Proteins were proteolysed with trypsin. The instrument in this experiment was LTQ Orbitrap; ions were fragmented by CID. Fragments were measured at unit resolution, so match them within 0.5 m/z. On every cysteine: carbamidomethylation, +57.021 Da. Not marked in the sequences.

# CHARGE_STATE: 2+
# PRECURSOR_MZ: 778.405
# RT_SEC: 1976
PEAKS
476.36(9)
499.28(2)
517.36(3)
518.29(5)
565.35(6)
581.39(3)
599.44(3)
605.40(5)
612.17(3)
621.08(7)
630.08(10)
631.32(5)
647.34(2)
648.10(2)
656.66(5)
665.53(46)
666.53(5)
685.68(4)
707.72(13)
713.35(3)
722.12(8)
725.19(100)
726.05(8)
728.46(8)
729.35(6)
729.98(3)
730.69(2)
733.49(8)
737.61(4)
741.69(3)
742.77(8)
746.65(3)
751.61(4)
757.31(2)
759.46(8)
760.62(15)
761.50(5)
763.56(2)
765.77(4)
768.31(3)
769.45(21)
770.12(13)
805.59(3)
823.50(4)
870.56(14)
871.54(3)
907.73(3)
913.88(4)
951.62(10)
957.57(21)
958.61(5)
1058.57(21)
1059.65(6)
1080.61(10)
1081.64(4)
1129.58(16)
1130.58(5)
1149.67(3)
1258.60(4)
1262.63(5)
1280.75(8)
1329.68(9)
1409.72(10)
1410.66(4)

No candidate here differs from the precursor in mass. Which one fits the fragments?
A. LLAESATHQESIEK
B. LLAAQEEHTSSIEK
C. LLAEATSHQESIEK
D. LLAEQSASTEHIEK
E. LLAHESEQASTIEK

Chosen: C (LLAEATSHQESIEK). The b and y ion matches total 16 for A, 10 for B, 19 for C, 10 for D and 8 for E.

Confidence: near certain, 99%
Marked peaks:
476.36  y4
565.35  y10 2+
581.39  b6-H2O
599.44  b6
605.40  y5
630.08  y11 2+
665.53  y12 2+
722.12  y13 2+
733.49  y6
769.45  precursor-H2O 2+
805.59  b8-H2O
823.50  b8
870.56  y7
871.54  y7 13C
951.62  b9
957.57  y8
958.61  y8 13C
1058.57  y9
1059.65  y9 13C
1080.61  b10
1081.64  b10 13C
1129.58  y10
1130.58  y10 13C
1149.67  b11-H2O
1258.60  y11
1262.63  b12-H2O
1280.75  b12
1329.68  y12
1409.72  b13
1410.66  b13 13C